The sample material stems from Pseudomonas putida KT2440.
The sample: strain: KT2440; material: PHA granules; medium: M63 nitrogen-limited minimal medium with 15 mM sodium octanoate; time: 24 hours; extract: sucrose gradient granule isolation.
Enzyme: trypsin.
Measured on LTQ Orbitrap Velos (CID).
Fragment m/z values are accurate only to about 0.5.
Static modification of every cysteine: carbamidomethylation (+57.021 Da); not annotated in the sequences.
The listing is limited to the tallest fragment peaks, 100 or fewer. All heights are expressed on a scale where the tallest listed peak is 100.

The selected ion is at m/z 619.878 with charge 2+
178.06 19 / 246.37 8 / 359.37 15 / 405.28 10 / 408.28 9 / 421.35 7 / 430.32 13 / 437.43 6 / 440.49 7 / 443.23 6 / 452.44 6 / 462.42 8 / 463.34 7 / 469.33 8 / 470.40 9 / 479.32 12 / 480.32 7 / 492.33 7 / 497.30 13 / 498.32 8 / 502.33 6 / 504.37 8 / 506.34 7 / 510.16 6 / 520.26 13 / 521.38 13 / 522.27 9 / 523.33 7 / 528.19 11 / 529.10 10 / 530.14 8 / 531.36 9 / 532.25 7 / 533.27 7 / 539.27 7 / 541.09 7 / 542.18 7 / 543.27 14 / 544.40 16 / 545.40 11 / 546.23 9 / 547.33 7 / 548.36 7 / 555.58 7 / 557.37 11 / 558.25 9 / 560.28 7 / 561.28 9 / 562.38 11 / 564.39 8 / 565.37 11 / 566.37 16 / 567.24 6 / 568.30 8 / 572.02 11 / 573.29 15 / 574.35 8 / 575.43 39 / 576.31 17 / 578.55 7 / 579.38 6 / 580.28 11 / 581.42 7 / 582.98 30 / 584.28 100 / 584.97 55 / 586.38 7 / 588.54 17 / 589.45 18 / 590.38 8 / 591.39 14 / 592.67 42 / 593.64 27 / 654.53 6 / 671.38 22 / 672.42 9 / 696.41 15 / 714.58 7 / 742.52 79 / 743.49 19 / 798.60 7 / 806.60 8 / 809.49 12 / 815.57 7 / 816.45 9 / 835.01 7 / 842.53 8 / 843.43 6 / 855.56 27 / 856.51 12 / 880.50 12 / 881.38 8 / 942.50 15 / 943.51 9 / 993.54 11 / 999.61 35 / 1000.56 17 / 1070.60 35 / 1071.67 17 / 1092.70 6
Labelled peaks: 246.37 -> y2 +VK | 359.37 -> y3 +L | 430.32 -> y4 +A | 543.27 -> y5 +L | 671.38 -> y6 +Q | 742.52 -> y7 +A | 855.56 -> y8 +L | 942.50 -> y9 +S | 999.61 -> y10 +G | 1070.60 -> y11 +A | 584.28 -> y12 2+ +P | 497.30 -> b6 | 568.30 -> b7 +A | 696.41 -> b8 +Q | 809.49 -> b9 +L | 880.50 -> b10 +A | 993.54 -> b11 +L | 1092.70 -> b12 +V | 654.53 -> y6-NH3 | 575.43 -> y12-H2O 2+ | 479.32 -> b6-H2O | 469.33 -> a6 | 672.42 -> y6 M+1 | 743.49 -> y7 M+1 | 856.51 -> y8 M+1 | 881.38 -> b10 M+1 | 943.51 -> y9 M+1 | 1000.56 -> y10 M+1 | 1071.67 -> y11 M+1
ID: APAGSLAQLALVK
Match confidence: 90%
PTMs: none; Explained intensity: 44%; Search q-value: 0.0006; Protein: Ubiquinone biosynthesis accessory factor UbiJ (ubiJ, Q88D16); Location: 72-84; Precursor neutral mass: 1237.741 Da; Residues whose order the peaks leave open: none